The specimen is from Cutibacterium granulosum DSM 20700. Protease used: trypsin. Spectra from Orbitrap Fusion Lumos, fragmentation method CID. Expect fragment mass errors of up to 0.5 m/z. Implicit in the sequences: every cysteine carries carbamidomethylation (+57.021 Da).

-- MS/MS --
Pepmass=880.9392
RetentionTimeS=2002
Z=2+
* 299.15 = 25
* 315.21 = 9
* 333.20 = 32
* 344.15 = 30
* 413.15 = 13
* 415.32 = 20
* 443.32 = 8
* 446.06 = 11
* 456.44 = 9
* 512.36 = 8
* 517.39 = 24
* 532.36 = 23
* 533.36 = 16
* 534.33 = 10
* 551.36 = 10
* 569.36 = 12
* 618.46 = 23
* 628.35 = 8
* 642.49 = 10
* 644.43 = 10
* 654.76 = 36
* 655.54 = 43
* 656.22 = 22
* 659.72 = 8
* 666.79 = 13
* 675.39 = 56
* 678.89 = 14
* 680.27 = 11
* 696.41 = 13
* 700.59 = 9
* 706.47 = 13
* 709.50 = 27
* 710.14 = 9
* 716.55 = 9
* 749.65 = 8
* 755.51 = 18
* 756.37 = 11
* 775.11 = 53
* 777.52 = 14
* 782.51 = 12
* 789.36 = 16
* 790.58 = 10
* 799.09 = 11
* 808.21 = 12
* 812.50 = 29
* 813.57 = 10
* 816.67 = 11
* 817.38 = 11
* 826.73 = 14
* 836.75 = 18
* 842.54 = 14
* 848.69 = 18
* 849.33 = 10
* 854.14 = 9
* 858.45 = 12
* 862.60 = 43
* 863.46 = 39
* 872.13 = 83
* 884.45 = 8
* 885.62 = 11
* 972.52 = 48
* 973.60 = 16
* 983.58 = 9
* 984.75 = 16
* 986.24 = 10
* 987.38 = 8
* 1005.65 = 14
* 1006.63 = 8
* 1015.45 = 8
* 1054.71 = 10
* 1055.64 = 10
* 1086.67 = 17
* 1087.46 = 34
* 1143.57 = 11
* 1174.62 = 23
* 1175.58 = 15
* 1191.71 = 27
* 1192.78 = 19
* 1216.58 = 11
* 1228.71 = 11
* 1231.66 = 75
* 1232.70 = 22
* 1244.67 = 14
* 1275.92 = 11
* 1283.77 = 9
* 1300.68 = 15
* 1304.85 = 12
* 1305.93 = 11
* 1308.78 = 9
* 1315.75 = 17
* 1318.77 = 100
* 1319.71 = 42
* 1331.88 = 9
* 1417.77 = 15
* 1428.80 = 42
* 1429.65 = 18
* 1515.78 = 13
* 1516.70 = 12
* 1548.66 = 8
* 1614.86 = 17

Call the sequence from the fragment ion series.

Precursor (2+) at m/z 880.9392: neutral mass 1759.864 Da.

Reading the y ions from the C-terminus, with water plus a proton (19.018) as the start:
y? 333.20: +314.18 = maybe K/Q + W; order not shown
y? 517.39: +184.19 = maybe A + L/I, or P + S; order not shown
y? 618.46: +101.07 = T
y? 675.39: +56.93 = G
y? 812.50: +137.11 = H
y? 972.52: +160.02 = C(+57.02)
y? 1087.46: +114.94 = D
y? 1174.62: +87.16 = S
y? 1231.66: +57.04 = G
y? 1318.77: +87.11 = S
y? 1417.77: +99.00 = V
y? 1548.66: +130.89 = M
MH+ minus the last y ion: 212.21 = maybe D + P, or L/I + V; order not shown

b series, N-terminal residue first, counted from a proton (1.007):
b? 344.15: +343.14 = an unassigned stretch
b? 443.32: +99.17 = V
b? 789.36: +346.04 = maybe C(+57.02) + W; order not shown
b? 1086.67: +297.31 = maybe C(+57.02) + H; order not shown
b? 1143.57: +56.90 = G
b? 1244.67: +101.10 = T
b? 1315.75: +71.08 = A
b? 1428.80: +113.05 = L/I
b? 1515.78: +86.98 = S
b? 1614.86: +99.08 = V
The gap from the last b ion to the whole peptide (MH+, less water) is 128.00, which corresponds to K/Q

Reading, N- to C-terminus: [212.21 Da]MVSGSDCHGTALSV(K/Q) (unresolved stretches are given as masses). Leu and Ile weigh the same, so both are written L.

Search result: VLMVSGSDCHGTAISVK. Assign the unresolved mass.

212.21 Da is VL, whose residues add up to 212.152.
Peptide mass: 1759.860 Da (calculated).

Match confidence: 99%
Matched peaks: 315.21 (y3-H2O) | 333.20 (y3) | 344.15 (b3) | 415.32 (a4) | 443.32 (b4) | 512.36 (b5-H2O) | 517.39 (y5) | 569.36 (b6-H2O) | 618.46 (y6) | 659.72 (y13++) | 675.39 (y7) | 709.50 (y14++) | 775.11 (y15++) | 789.36 (b8) | 812.50 (y8) | 813.57 (y8 13C) | 872.13 (precursor-H2O++) | 972.52 (y9) | 973.60 (y9 13C) | 1086.67 (b10) | 1087.46 (y10) | 1143.57 (b11) | 1174.62 (y11) | 1175.58 (y11 13C) | 1231.66 (y12) | 1232.70 (y12 13C) | 1244.67 (b12) | 1300.68 (y13-H2O) | 1315.75 (b13) | 1318.77 (y13) | 1319.71 (y13 13C) | 1417.77 (y14) | 1428.80 (b14) | 1429.65 (b14 13C) | 1515.78 (b15) | 1516.70 (b15 13C) | 1548.66 (y15) | 1614.86 (b16)